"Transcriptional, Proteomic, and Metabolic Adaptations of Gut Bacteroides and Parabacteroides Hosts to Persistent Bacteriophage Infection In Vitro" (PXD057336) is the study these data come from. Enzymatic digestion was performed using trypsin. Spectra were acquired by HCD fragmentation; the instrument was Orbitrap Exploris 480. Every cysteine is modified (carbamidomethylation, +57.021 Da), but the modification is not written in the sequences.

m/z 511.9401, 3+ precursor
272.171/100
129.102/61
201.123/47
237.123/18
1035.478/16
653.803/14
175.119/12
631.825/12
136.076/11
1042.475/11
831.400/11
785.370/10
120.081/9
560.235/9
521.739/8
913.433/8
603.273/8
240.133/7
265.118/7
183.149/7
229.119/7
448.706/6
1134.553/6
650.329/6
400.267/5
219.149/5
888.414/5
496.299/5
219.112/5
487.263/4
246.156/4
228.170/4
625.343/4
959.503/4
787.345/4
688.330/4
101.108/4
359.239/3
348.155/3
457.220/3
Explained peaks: 175.119 y1 +R | 272.171 y2 +P | 831.400 y7 | 959.503 y8 +K | 228.170 b2 +KV | 631.825 b11^2 | 101.108 a1 | 348.155 internal FAE | 560.235 internal PAEFD | 120.081 imm(F)
ID: KVFAEKPAEFDPR
Confidence: fairly confident, 90%
PTMs: none; Elemental formula: C71H108N18O20; Explained intensity: 35%; Cleavages seen: 5 of 12; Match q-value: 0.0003; Observed mass: 1532.798 Da
Further peaks fit a co-eluting peptide: DITYEQCEHLAR, 3+, precursor 512.24. Ions: 229.119 b2 | 246.156 y2 | 359.239 y3 | 496.299 y4 | 625.343 y5 | 785.370 y6 | 913.433 y7 | 1042.475 y8